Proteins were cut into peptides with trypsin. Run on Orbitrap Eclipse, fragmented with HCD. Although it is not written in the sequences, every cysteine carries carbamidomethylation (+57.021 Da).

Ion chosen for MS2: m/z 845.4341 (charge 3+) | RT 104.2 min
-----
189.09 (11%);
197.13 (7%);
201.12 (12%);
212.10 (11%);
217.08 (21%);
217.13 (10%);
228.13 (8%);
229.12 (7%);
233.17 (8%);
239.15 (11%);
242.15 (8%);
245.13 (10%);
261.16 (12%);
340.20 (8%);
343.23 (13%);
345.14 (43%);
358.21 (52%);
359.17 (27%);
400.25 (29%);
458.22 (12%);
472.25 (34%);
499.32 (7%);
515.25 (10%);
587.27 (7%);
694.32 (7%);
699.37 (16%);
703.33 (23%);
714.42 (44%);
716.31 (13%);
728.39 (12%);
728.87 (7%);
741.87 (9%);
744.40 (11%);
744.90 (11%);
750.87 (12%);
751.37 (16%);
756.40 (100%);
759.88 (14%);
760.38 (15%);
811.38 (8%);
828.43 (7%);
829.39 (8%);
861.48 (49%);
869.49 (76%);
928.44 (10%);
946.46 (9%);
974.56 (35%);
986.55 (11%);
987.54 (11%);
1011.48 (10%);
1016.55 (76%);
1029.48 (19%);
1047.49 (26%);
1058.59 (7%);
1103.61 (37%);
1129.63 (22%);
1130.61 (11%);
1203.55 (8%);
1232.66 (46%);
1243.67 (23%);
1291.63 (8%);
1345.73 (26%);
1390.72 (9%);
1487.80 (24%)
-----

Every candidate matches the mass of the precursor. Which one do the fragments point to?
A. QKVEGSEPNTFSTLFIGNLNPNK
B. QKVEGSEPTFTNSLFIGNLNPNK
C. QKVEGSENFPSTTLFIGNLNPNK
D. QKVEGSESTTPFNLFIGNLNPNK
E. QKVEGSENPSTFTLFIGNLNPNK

Chosen: D (QKVEGSESTTPFNLFIGNLNPNK).

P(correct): 99%
Fragment matches: 189.09 int(ST), 201.12 int(VE-CO), 212.10 int(NP), 217.13 int(PF-CO), 228.13 int(NL), 229.12 int(VE), 239.15 b2-H2O, 245.13 int(PF), 261.16 y2, 340.20 y3-H2O, 358.21 y3, 472.25 y4, 515.25 b10-H2O++, 694.32 b13-H2O++, 699.37 y6, 703.33 b13++, 744.40 y13++, 744.90 y13++ M+1, 750.87 b14-H2O++, 751.37 b14-NH3++, 756.40 y7, 759.88 b14++, 760.38 b14++ M+1, 869.49 y8, 928.44 b9-H2O, 946.46 b9, 1016.55 y9, 1029.48 b10-H2O, 1047.49 b10, 1129.63 y10, 1243.67 y11, 1291.63 b12, 1390.72 y12, 1487.80 y13
Probable second peptide in the scan: SEQLEELFSQVGPVK/2 at m/z 845.43, with 217.08 b2, 343.23 y3, 345.14 b3, 400.25 y4, 458.22 b4, 499.32 y5, 587.27 b5, 714.42 y7, 716.31 b6, 829.39 b7, 861.48 y8, 974.56 y9, 1103.61 y10, 1232.66 y11, 1345.73 y12